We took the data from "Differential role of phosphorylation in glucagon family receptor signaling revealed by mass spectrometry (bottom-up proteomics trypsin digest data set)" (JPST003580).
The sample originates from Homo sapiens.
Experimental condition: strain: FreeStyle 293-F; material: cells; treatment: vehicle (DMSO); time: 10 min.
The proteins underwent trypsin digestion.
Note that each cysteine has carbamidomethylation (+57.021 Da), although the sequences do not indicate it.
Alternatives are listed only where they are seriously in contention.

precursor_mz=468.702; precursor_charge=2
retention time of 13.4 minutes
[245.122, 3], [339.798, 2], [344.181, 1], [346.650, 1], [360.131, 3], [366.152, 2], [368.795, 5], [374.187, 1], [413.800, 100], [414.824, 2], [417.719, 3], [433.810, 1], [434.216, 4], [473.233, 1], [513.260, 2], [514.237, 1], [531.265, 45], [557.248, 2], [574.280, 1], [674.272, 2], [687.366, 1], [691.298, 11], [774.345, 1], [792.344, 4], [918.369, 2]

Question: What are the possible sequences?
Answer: {"SGTCPVCR": "almost certain, 99%"}

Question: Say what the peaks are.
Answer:
y(3) 434.216
y(4)-H2O 513.260
y(4)-NH3 514.237
y(4) 531.265
y(5)-NH3 674.272
y(5) 691.298
y(6)-H2O 774.345
y(6) 792.344

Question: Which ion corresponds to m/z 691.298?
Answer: You are looking at y(5) at m/z 691.298, which corresponds to the last 5 residues (CPVCR), charge 1+.

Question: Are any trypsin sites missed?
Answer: None were missed.

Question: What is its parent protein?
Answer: E3 ubiquitin-protein ligase Praja-1 (PJA1, Q8NG27), residues 629 to 636; it is shared, with other genes numbering 1.